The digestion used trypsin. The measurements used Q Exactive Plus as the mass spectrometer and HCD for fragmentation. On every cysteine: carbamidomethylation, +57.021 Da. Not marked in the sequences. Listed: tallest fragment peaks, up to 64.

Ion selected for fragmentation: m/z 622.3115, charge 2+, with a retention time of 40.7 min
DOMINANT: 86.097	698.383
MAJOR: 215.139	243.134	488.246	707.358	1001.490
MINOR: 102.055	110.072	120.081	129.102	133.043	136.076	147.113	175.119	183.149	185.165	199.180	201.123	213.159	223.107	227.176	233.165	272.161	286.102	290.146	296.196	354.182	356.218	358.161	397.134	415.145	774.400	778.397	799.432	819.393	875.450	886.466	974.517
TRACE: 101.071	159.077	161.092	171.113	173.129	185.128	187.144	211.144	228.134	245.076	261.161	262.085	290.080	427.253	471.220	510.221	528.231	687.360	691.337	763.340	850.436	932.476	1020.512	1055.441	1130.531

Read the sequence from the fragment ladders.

The precursor at m/z 622.3115, charge 2+, has a neutral mass of 1242.608 Da.

Take water plus a proton (19.018) as the start and read the y series from the C-terminus:
y1 175.119: +156.101 = R
y2 290.146: +115.027 = D
y4 488.246: +198.100 = possibly P + T
y6 698.383: +210.137 = possibly L/I + P
y7 799.432: +101.049 = T
y8 886.466: +87.034 = S
y9 1001.490: +115.024 = D
y10 1130.531: +129.041 = E
From the end of the y ladder to the whole peptide (MH+): 113.08 = L/I

b ions: N-terminus first, starting mass one proton (1.007):
b2 243.134: +242.127 = possibly E + L/I, or K + N
b3 358.161: +115.027 = D

That gives LEDST[210.137][198.100]DR; these steps do not settle the rest. I and L are not distinguished.

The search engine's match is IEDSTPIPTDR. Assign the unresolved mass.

- PI: calculated 210.137, observed 210.137
- PT: calculated 198.100, observed 198.100
The whole peptide comes to 1242.609 Da, against 1242.608 measured.

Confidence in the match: secure
Labelled peaks: 86.097 -> immonium L/I | 102.055 -> immonium E | 175.119 -> y1+ | 183.149 -> internal-PI-CO | 211.144 -> internal-PI | 215.139 -> a2+ | 243.134 -> b2+ | 245.076 -> internal-ED | 290.146 -> y2+ | 358.161 -> b3+ | 471.220 -> y4-NH3+ | 488.246 -> y4+ | 528.231 -> b5-H2O+ | 698.383 -> y6+ | 799.432 -> y7+ | 886.466 -> y8+ | 1001.490 -> y9+ | 1130.531 -> y10+